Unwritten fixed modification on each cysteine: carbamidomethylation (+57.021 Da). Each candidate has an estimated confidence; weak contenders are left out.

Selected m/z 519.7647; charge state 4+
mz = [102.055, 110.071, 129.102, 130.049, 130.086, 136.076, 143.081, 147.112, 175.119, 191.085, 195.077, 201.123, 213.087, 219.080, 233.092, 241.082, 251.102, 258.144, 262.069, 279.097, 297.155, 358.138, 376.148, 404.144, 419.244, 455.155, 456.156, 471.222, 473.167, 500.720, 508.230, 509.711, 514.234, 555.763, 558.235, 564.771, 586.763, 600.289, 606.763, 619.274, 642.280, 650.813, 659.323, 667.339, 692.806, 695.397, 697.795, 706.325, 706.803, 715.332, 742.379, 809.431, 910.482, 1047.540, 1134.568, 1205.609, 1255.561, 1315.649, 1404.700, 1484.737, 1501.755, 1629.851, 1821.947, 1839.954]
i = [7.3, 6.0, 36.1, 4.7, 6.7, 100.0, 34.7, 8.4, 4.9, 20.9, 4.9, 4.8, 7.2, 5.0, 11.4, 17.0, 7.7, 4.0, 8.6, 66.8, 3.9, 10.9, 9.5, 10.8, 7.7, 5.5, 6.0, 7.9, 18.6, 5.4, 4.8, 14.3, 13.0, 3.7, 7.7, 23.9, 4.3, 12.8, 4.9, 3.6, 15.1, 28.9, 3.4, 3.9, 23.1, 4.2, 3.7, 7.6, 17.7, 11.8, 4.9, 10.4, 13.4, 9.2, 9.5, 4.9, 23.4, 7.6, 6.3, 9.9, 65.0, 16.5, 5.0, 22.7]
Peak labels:
  175.119 y1 +R
  419.244 y3 +LM
  695.397 y5 +YL
  809.431 y6 +N
  910.482 y7 +T
  1047.540 y8 +H
  1134.568 y9 +S
  1205.609 y10 +A
  667.339 y11^2 +Q
  1404.700 y12 +A
  1501.755 y13 +P
  1629.851 y14 +K
  219.080 b2 +SM
  1315.649 y11-H2O
  1484.737 y13-NH3
  742.379 y13-H2O^2
  1839.954 y16-H2O
  191.085 a2
  297.155 internal-PAQ
  102.055 immonium E
  110.071 immonium H
  136.076 immonium Y
Leading candidate: SMEVKPAQASHTNYLLMR (99%)
Modifications: none | Monoisotopic mass: 2075.0292 Da | Explained intensity: 39% | Bond coverage: 13 of 17 | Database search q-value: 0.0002 | Observed mass: 2075.030 Da

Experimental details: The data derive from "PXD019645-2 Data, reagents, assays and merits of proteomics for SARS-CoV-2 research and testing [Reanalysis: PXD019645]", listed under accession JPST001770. The protease here was trypsin. Acquisition was done on Orbitrap Fusion Lumos.